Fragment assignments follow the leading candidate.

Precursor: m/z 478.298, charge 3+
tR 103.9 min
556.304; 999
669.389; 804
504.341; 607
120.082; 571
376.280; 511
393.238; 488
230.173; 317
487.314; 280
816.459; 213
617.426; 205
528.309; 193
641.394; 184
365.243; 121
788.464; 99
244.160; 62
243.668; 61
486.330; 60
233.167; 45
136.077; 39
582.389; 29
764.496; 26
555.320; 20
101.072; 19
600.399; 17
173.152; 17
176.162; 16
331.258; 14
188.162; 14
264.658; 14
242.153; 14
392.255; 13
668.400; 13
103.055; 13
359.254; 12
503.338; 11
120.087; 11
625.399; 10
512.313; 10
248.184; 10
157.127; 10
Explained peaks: y1 +K(tmt) 376.280, y2 +Q 504.341, y3 +L 617.426, y4 +F 764.496, b1 +(tmt)-Y 393.238, b2 +Y 556.304, b3 +L 669.389, b4 +F 816.459, y1-NH3 359.254, y2-H2O 486.330, y2-NH3 487.314, y2-NH3++ 244.160, y3-NH3 600.399, y6-NH3++ 512.313, a1 365.243, a2 528.309, a3 641.394, a4 788.464, internal LQ 242.153, Imm-Q 101.072, Imm-F 120.082, Imm-Y 136.077, cleaved tag 230.173
Best hit: (tmt)-YYLFLQK(tmt)
Match confidence: firm
Mods: a TMT 6/10/11-plex tag on the N-terminus and a TMT 6/10/11-plex tag on K7
Explained intensity: 95%
Backbone bonds with an ion: 6 of 6
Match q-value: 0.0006
Organism: Desulfitobacterium hafniense

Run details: The specimen is from Desulfitobacterium hafniense DCB-2. Conditions of this sample: strain: DCB-2; material: cells; extract: OFF-Gel peptide fraction; fraction: 12. Digestion enzyme: trypsin. Mass spectrometer: Orbitrap Fusion Lumos. Fragmentation method: HCD.